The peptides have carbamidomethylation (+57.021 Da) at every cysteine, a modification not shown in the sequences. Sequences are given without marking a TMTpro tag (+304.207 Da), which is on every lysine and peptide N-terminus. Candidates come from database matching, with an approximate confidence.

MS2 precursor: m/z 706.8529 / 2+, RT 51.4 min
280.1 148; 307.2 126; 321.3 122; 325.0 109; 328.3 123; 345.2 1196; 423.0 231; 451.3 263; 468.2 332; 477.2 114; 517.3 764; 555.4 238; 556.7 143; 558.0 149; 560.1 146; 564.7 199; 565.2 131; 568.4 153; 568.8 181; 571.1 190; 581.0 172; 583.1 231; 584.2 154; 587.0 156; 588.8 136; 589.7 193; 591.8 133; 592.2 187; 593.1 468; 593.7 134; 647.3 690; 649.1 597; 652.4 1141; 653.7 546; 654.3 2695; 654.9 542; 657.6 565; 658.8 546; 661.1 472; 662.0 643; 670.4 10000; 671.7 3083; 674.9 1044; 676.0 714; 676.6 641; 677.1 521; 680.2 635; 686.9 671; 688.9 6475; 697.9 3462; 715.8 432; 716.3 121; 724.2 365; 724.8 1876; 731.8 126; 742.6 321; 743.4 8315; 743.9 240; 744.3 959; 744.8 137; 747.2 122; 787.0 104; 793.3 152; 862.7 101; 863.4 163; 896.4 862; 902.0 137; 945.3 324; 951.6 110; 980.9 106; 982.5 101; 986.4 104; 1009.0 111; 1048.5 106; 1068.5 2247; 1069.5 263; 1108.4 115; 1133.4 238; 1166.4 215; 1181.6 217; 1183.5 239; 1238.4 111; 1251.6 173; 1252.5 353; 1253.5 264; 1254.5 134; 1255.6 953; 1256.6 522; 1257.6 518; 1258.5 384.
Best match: YSDPEGDLGR
Reliability: 99%
Alternative assignments: none
Elemental formula: C54[13C]7H94N14[15N]2O22; Calculated monoisotopic mass: 1411.6904 Da; Precursor mass error: +0.6 ppm; Intensity explained: 45%; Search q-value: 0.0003; Protein: Cell envelope-associated transcriptional attenuator LytR-CpsA-Psr (KY5_3318c, A0A291Q9Y8); Protein positions: 206-215; Taxon: Streptomyces formicae
Labelled peaks: 345.2 -> y3, 517.3 -> y5, 743.4 -> y7, 945.3 -> y9, 468.2 -> b1, 555.4 -> b2, 670.4 -> b3, 896.4 -> b5, 1068.5 -> b7, 1181.6 -> b8, 652.4 -> b3-H2O, 697.9 -> p-H2O^2, 1069.5 -> b7 isotope

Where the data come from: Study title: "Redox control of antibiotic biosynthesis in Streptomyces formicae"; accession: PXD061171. The material is from Streptomyces formicae. Digestion: trypsin. Data were collected with CID fragmentation on Orbitrap Eclipse. MS2 resolution: low (0.5 m/z tolerance).